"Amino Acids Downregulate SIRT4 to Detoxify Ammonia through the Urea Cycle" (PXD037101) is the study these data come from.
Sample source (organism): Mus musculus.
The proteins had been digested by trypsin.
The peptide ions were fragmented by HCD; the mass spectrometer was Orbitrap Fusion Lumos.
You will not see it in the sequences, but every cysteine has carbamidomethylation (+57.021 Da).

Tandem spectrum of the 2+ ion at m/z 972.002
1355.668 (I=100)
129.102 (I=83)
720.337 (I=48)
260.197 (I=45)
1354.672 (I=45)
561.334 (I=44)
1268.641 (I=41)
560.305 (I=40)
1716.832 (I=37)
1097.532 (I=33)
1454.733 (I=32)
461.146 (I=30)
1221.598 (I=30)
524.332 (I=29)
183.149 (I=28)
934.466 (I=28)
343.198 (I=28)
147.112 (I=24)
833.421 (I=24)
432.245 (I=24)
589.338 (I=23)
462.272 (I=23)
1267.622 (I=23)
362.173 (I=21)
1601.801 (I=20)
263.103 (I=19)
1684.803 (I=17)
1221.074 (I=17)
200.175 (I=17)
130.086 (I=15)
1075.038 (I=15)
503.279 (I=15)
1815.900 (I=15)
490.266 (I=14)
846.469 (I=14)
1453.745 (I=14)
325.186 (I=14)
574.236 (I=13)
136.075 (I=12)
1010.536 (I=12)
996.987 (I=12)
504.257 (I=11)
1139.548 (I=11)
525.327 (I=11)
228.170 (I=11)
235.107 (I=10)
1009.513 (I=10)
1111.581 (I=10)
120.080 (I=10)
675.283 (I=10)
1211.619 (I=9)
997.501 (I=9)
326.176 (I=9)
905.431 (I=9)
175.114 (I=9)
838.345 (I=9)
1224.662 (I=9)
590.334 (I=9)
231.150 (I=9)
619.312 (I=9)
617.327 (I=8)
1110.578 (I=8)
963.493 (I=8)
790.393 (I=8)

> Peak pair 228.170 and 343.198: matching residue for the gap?
A difference of 115.028 is observed; it matches aspartate (D), residue mass 115.027.

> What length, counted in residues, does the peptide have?
Residues: 18.

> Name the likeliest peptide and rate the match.
* KVDFVSGLYTLCGAGDIK (near certain, 99%)

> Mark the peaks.
147.112 y1, 260.197 y2, 432.245 y4, 503.279 y5, 560.305 y6, 720.337 y7, 833.421 y8, 934.466 y9, 1097.532 y10, 1267.622 y12, 1354.672 y13, 1453.745 y14, 228.170 b2, 343.198 b3, 490.266 b4, 589.338 b5, 846.469 b8, 1110.578 b10, 129.102 y1-H2O, 130.086 y1-NH3, 325.186 b3-H2O, 326.176 b3-NH3, 200.175 a2, 462.272 a4, 963.493 parent-NH3(2+), 235.107 int DF-CO, 263.103 int DF, 362.173 int VDF, 120.080 F immonium, 136.075 Y immonium, 1111.581 b10 13C

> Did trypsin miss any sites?
The number of missed sites is 1: after K1.

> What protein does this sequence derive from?
Homogentisate 1,2-dioxygenase (Hgd, O09173), residues 109 to 126.

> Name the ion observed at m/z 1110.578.
The peak at m/z 1110.578 is the ion b10, which here means the first 10 residues (KVDFVSGLYT), charge 1+.